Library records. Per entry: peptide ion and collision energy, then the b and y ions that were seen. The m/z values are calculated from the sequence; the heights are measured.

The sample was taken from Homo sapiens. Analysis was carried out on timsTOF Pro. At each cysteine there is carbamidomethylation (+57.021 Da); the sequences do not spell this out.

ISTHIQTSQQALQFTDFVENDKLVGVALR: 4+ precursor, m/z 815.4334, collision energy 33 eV
359.24=67 [y3] / 498.76=73 [b9^2+] / 562.79=35 [b10^2+] / 598.31=83 [b11^2+] / 654.85=73 [b12^2+] / 781.42=56 [b7] / 787.93=100 [y14^2+] / 838.45=69 [y15^2+]
842.94=55 [b15^2+] / 868.45=53 [b8] / 976.02=55 [y17^2+] / 1124.57=58 [b10]

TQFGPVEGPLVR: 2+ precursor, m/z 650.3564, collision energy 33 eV
230.11=46 [b2] / 274.19=14 [y2] / 377.18=31 [b3] / 434.20=42 [b4] / 484.32=19 [y4] / 541.35=70 [y5] / 630.32=14 [b6] / 670.39=32 [y6]
759.37=31 [b7] / 769.46=20 [y7] / 866.51=22 [y8] / 923.53=100 [y9] / 1070.60=41 [y10]

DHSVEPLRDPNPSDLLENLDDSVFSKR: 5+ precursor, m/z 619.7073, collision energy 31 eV
253.09=75 [b2] / 390.25=33 [y3] / 533.78=64 [y9^2+] / 537.31=33 [y4] / 568.24=53 [b5] / 590.80=59 [y10^2+] / 630.80=60 [b11^2+] / 636.38=69 [y5]
655.32=100 [y11^2+] / 711.86=52 [y12^2+] / 722.84=30 [b13^2+] / 723.41=44 [y6] / 768.41=82 [y13^2+] / 778.37=14 [b7] / 780.36=65 [b14^2+] / 825.92=31 [y14^2+]
838.44=15 [y7] / 953.47=33 [y8] / 957.96=37 [b17^2+] / 1066.55=27 [y9] / 1180.60=27 [y10] / 1309.64=28 [y11]